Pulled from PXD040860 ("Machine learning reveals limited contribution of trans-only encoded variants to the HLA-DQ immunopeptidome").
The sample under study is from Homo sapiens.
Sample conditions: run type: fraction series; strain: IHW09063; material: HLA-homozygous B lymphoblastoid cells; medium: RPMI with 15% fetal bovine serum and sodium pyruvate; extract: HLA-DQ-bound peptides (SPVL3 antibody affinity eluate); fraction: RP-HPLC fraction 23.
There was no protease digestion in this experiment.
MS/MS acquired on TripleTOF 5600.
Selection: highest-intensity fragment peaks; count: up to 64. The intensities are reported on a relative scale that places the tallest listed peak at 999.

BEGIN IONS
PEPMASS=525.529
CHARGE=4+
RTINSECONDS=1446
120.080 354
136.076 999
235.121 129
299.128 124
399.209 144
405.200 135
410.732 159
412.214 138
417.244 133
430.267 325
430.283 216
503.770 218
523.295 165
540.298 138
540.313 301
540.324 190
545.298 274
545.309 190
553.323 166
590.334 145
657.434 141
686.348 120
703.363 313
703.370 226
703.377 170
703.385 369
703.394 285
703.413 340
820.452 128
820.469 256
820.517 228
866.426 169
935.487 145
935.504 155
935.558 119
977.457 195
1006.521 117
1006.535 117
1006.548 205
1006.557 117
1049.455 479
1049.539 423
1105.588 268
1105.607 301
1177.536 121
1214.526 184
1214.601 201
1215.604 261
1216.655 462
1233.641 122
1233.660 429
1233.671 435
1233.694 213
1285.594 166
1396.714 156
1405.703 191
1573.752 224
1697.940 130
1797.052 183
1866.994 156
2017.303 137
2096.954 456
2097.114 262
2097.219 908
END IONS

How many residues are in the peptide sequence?
The peptide is 18 residues long.

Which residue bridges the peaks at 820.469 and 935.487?
gap=115.018; residue=aspartate (D); residue mass=115.027

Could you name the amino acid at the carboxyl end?
Arginine (R)

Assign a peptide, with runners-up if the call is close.
KPSINYYQVADFKDALAR - almost certain

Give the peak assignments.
{"Y immonium": 136.076, "y11-NH3": 1216.655, "y11": 1233.660, "F immonium": 120.080, "b5": 540.313, "y10": 1105.607, "y11-H2O": 1215.604, "y7": 820.469, "y9(2+)": 503.770, "y4": 430.283, "b8-NH3": 977.457, "y5": 545.309, "b6": 703.377, "b7": 866.426, "y10(2+)": 553.323, "b5-NH3": 523.295, "y7(2+)": 410.732, "y12": 1396.714, "y8": 935.487, "int(PSIN)": 412.214, "b6-NH3": 686.348, "y9": 1006.535}

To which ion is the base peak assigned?
m/z 136.076 = Y immonium; the immonium ion of tyrosine.

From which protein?
Ribonuclease T2 (RNASET2, O00584), residues 157 to 174.

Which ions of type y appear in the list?
y4, y5, y7, y8, y9, y10, y11 and y12.

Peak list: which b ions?
b5, b6 and b7.